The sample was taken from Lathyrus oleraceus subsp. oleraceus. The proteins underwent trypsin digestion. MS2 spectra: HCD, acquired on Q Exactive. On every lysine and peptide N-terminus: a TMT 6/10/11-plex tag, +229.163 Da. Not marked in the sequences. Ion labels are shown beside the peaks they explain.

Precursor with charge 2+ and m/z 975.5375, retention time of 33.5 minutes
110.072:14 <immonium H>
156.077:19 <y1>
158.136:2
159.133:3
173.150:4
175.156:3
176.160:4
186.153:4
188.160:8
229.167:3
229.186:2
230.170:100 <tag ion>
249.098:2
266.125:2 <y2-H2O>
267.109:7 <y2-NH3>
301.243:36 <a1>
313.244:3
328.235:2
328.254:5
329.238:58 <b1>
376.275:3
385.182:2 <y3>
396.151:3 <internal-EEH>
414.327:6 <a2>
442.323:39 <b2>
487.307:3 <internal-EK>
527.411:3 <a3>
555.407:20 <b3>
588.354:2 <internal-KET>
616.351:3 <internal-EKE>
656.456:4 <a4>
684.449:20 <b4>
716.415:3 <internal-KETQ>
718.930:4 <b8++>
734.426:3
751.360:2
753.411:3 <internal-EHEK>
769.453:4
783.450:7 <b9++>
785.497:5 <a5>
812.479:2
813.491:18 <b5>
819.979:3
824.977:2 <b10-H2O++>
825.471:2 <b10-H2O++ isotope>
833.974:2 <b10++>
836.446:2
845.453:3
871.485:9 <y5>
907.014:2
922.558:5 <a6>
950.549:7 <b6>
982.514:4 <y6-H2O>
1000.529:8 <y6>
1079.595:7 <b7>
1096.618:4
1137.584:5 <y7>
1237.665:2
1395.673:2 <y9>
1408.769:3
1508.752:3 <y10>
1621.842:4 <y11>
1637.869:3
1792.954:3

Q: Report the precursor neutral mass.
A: The m/z less the proton mass (1.00728), all multiplied by 2, is 1949.060 Da.

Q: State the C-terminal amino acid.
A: The residue is histidine (H).

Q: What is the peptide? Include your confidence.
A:
1. VLLEEHEKETQH | 99%

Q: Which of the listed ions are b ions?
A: b1, b2, b3, b4, b5, b6, b7, b8, b9 and b10.

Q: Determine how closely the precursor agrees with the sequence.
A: The mass error is -1.0 ppm, as the calculated m/z is 975.5385.

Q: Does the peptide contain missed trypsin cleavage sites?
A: 1 in total, after K8.